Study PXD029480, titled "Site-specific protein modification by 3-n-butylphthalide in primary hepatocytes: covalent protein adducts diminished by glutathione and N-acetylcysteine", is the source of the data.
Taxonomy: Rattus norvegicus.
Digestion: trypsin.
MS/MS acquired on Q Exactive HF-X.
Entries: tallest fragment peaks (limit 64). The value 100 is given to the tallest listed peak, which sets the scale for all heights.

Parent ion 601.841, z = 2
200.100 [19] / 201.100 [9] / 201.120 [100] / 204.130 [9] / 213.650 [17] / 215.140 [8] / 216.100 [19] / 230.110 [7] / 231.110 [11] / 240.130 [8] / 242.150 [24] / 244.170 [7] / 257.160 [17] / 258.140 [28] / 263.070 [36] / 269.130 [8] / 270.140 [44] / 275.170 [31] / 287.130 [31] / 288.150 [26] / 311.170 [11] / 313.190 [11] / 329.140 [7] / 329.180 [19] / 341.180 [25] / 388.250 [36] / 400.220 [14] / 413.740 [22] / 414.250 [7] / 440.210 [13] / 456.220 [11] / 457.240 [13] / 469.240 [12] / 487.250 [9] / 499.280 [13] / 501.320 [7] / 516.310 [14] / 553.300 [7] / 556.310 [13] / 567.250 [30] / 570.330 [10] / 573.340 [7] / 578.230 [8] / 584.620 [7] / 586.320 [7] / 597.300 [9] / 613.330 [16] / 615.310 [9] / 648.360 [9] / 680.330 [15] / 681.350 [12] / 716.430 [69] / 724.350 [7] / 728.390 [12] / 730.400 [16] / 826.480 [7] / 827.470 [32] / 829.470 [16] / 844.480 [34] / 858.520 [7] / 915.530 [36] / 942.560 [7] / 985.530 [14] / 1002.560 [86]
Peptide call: SLSAQLSQLQK
Match confidence: very high, 99%
PTMs: none; Molecular formula: C51H91N15O18; Calculated monoisotopic mass: 1201.6667 Da; Share of listed intensity explained: 62%; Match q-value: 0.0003; Precursor neutral mass: 1201.667 Da; Specificity: one end was not made by the enzyme
Fragment ions: int. AQ = 200.100, b2 = 201.120, int. QL = 242.150, y2-H2O = 257.160, y2-NH3 = 258.140, b3-H2O = 270.140, y2 = 275.170, b3 = 288.150, int. QLS-H2O = 311.170, int. QLS = 329.180, b4-H2O = 341.180, y3 = 388.250, y7-H2O++ = 413.740, int. QLSQ = 457.240, b5-H2O = 469.240, b5 = 487.250, y4-NH3 = 499.280, y4 = 516.310, y5-NH3 = 586.320, y6 = 716.430, y7-H2O = 826.480, y7-NH3 = 827.470, y7 = 844.480, y8 = 915.530, y9-NH3 = 985.530, y9 = 1002.560